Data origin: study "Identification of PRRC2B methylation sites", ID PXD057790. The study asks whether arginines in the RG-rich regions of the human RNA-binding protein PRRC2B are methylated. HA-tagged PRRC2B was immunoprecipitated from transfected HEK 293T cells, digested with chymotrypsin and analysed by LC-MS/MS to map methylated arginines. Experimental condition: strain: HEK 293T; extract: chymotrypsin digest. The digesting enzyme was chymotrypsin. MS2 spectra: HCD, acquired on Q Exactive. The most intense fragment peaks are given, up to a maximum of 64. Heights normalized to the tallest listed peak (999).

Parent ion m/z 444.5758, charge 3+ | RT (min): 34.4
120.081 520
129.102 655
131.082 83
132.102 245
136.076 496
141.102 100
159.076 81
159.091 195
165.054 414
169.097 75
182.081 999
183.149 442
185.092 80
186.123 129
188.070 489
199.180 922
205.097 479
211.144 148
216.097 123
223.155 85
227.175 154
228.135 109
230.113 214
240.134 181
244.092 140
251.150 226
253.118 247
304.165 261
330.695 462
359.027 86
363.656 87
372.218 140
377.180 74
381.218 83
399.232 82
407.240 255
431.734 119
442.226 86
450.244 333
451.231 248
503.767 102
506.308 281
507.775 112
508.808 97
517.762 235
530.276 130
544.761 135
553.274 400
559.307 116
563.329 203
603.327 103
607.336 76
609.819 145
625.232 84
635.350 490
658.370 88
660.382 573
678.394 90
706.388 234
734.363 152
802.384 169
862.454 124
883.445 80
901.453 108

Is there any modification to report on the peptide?
None to report.

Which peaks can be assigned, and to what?
y1 +W = 205.097, y2 +V = 304.165, y5 +NGK = 603.327, y6 +M = 734.363, y7 +K = 862.454, y7^2 = 431.734, y9^2 +NE = 553.274, y10^2 +I = 609.819, b2 +II = 227.175, y9-NH3^2 = 544.761, b8-NH3 = 883.445, b8-NH3^2 = 442.226, a2 = 199.180, int. NGKV = 399.232, immonium W = 159.091

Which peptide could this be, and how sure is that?
#1 IINEKMNGKVW	high

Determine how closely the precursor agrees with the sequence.
The computed m/z is 444.5762; the error is therefore -0.9 ppm.

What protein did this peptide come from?
Eukaryotic translation initiation factor 3 subunit C-like protein (EIF3CL, B5ME19), residues 757 to 767; number of other genes with the same peptide: 1.